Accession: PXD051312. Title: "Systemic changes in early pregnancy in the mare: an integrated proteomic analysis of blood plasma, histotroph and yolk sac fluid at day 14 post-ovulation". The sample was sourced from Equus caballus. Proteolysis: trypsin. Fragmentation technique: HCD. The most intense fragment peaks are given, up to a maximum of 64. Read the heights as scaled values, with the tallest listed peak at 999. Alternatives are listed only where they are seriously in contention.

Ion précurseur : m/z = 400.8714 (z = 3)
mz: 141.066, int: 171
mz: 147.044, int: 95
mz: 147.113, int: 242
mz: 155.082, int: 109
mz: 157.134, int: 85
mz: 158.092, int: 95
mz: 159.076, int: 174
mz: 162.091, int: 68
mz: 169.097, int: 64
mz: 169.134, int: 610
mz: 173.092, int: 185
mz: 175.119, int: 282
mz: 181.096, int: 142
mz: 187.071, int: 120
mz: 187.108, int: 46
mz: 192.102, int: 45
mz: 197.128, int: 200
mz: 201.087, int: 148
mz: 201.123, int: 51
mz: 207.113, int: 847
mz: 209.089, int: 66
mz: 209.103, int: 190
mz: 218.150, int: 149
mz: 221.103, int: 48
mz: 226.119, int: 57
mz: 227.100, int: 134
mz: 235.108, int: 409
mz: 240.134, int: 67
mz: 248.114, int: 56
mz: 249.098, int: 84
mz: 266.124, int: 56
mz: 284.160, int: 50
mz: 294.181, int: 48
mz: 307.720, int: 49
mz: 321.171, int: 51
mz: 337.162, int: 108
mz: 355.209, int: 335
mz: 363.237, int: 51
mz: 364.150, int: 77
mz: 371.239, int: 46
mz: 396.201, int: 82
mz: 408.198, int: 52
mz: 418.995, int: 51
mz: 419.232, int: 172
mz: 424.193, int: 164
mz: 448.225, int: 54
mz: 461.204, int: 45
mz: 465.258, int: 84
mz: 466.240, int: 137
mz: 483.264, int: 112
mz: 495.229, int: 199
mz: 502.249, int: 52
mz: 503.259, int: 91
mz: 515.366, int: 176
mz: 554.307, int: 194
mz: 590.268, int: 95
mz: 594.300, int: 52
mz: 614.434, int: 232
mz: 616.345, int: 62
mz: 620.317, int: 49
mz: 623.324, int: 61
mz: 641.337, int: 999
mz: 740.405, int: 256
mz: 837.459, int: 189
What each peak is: 147.113 (y1), 218.150 (y2), 355.209 (y3), 483.264 (y4), 554.307 (y5), 641.337 (y6), 321.171 (y6 2+), 740.405 (y7), 837.459 (y8), 419.232 (y8 2+), 235.108 (b2), 364.150 (b3), 461.204 (b4), 201.123 (y2-NH3), 465.258 (y4-H2O), 466.240 (y4-NH3), 623.324 (y6-H2O), 207.113 (a2), 141.066 (int(SA-H2O)), 159.076 (int(SA)), 169.097 (int(VS-H2O)), 169.134 (int(PV-CO)), 173.092 (int(AE-CO)), 187.108 (int(VS)), 197.128 (int(PV)), 201.087 (int(AE)), 209.103 (int(HA)), 266.124 (int(QH)), 284.160 (int(PVS)), 337.162 (int(AQH)), 408.198 (int(AQHA)), 424.193 (int(SAQH)), 620.317 (int(PVSAQH))
Leading candidate: YAEPVSAQHAK (0.99)
Molecular formula: C53H81N15O17
Calculated mass: 1199.5935 Da
Mass error: -0.9 ppm
Backbone bonds with an ion: 9 of 10
Specificity: one end was not made by the enzyme